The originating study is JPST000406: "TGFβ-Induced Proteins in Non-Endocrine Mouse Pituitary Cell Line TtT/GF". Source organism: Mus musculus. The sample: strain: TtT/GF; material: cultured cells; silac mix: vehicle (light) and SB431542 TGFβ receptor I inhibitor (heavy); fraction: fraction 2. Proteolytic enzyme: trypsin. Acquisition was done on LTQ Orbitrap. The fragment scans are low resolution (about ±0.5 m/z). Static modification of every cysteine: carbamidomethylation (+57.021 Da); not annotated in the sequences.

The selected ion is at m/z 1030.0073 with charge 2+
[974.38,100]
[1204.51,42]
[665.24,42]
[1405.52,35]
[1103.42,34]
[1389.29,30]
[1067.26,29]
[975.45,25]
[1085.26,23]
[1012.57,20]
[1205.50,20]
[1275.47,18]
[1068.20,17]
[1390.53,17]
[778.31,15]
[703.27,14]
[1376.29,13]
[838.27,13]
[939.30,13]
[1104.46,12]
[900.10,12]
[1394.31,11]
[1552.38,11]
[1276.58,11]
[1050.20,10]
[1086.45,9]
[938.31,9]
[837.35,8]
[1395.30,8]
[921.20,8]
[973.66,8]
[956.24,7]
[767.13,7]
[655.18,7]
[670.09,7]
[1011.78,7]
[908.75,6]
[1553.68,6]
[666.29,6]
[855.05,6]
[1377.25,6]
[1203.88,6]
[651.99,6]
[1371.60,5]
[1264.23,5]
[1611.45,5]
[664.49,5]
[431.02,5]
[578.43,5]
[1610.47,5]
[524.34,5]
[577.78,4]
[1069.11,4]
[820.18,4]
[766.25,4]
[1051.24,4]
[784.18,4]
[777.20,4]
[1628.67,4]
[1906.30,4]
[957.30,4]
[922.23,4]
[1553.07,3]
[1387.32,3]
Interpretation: LETYYNATEPVISFYDK(+6) (99%)
Mods: a heavy SILAC label on K17
Chemical formula: C90[13C]6H137N19O31
Theoretical neutral mass: 2057.9929 Da
Precursor mass error: +3.5 ppm
Explained intensity: 71%
Bond coverage: 10 of 16
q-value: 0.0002
Species: Mus musculus
Residues the ladder does not order: L1-E2, T3-Y4, P10-V11, S13-F14, Y15-K17
Marked peaks:
431.02	y3
651.99	b5-H2O
665.24	y5
666.29	y5 iso1
670.09	b5
766.25	b6-H2O
767.13	b6-NH3
778.31	y6
784.18	b6
837.35	b7-H2O
838.27	b7-NH3
855.05	b7
908.75	y15²⁺
938.31	b8-H2O
939.30	b8-NH3
956.24	b8
974.38	y8
975.45	y8 iso1
1067.26	b9-H2O
1068.20	b9-H2O iso1
1085.26	b9
1086.45	b9 iso1
1103.42	y9
1104.46	y9 iso1
1204.51	y10
1205.50	y10 iso1
1275.47	y11
1276.58	y11 iso1
1371.60	y12-H2O
1389.29	y12
1394.31	b12
1395.30	b12 iso1
1552.38	y13
1628.67	b14